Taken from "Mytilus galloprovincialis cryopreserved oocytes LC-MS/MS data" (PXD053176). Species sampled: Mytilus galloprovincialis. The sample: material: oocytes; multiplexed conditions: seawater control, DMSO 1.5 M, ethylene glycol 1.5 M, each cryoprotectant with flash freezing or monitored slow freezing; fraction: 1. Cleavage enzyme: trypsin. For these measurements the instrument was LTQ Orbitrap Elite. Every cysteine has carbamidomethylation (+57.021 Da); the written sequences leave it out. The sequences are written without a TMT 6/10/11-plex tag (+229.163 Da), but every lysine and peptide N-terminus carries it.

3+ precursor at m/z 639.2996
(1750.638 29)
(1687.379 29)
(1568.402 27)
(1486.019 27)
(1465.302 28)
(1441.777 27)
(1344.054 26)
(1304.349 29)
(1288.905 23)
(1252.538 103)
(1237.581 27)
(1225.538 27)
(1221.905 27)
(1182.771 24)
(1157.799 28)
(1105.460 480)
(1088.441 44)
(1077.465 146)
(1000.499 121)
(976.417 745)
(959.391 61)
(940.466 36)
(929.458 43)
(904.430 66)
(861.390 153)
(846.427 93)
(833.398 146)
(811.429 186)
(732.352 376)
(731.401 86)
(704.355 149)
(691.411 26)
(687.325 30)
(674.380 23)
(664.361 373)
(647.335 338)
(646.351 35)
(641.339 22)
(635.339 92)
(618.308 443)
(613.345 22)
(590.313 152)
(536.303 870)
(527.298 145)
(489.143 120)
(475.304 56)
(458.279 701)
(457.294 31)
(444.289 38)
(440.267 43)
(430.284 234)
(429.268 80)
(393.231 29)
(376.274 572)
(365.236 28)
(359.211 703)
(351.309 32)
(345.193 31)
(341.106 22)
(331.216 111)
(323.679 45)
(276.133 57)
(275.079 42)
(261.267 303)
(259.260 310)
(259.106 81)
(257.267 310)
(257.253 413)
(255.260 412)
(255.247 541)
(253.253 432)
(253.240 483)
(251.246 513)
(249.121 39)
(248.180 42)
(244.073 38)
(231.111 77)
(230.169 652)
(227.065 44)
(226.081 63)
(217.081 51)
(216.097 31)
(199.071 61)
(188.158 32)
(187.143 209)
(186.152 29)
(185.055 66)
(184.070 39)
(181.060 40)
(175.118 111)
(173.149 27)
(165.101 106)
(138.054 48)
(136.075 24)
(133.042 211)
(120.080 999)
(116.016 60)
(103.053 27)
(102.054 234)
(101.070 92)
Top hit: EVCNEDEFQCK
ID confidence: secure
Next best: nothing close
PTMs: only the fixed ones; Formula: C74[13C]8H128N18[15N]2O28S2; Cleavages seen: 10 of 10; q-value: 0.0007
Identified fragments: 120.080 F immonium, 536.303 y2, 976.417 b6, 359.211 b1, 458.279 b2, 230.169 tag ion, 376.274 y1, 1105.460 b7, 618.308 b3, 732.352 b4, 664.361 y3, 647.335 y3-NH3, 430.284 a2, 102.054 E immonium, 133.042 C(cam) immonium, 811.429 y4, 861.390 b5, 590.313 a3, 704.355 a4, 1077.465 a7, 833.398 a5, 331.216 a1, 1252.538 b8, 101.070 Q immonium, 959.391 b6-NH3, 276.133 int. FQ, 1088.441 b7-NH3, 440.267 b2-H2O, 275.079 int. CN, 940.466 y5, 646.351 y3-H2O